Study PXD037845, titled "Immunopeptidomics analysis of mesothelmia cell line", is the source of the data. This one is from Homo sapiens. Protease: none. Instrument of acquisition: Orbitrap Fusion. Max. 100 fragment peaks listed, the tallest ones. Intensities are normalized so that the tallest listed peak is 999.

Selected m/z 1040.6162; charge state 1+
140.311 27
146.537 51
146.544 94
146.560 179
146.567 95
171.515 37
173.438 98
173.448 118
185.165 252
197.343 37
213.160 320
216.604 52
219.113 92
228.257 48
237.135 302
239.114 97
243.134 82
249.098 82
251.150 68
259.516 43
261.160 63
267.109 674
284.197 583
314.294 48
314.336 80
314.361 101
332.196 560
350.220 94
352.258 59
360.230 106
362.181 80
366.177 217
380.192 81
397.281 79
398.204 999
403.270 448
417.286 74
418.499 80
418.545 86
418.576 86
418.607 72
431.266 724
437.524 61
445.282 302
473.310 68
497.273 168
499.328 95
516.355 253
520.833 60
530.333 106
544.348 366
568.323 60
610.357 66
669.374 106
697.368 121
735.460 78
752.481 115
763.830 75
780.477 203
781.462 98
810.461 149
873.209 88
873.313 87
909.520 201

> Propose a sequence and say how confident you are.
* VLAFLVHEL (confidence 0.99)

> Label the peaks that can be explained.
mz,ion
398.204,y3
431.266,b4
284.197,b3
332.196,int(LAF)
403.270,a4
544.348,b5
213.160,b2
445.282,int(LAFL)
516.355,a5
185.165,a2
366.177,int(VHE)
780.477,b7
909.520,b8
497.273,y4
752.481,a7
360.230,int(FLV)
350.220,int(LVH)
243.134,y2-H2O
380.192,y3-H2O
610.357,y5